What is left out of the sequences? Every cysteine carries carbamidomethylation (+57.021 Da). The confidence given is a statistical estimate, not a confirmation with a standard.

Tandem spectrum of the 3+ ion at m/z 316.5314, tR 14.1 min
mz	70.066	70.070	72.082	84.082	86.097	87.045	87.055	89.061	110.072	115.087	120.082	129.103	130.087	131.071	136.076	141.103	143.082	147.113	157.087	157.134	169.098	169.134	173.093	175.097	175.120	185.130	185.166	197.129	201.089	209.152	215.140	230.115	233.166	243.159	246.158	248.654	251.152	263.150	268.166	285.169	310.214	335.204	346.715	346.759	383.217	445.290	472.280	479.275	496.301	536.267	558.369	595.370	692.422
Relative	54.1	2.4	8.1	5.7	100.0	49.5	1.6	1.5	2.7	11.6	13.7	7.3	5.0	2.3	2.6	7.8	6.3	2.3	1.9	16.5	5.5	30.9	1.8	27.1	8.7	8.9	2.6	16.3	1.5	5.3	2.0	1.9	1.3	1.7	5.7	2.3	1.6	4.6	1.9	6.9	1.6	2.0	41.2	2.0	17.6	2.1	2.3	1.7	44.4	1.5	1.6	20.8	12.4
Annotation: 175.120 y1 +R, 246.158 y2 +A, 383.217 y3 +H, 496.301 y4 +L, 248.654 y4^2, 595.370 y5 +V, 692.422 y6 +P, 346.715 y6^2, 185.130 b2 +LA, 479.275 y4-17, 157.134 a2, 115.087 internal-AA-28, 141.103 internal-AP-28, 143.082 internal-AA, 169.098 internal-AP, 169.134 internal-PV-28, 197.129 internal-PV, 251.152 internal-LH, 268.166 internal-APV, 310.214 internal-PVL, 70.066 imm(P), 72.082 imm(V), 86.097 imm(L/I), 110.072 imm(H)
Shortlist:
- LAAPVLHAR (confidence 0.99)
Molecular formula: C43H74N14O10
Monoisotopic mass: 946.5712 Da
Error: +1.2 ppm
Share of listed intensity explained: 72%
Bond coverage: 7 of 8
Measured neutral mass: 946.572 Da
Residues whose order the peaks leave open: L1-A2

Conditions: Proteolysis: trypsin. Mass spectrometer Q Exactive, fragmentation HCD.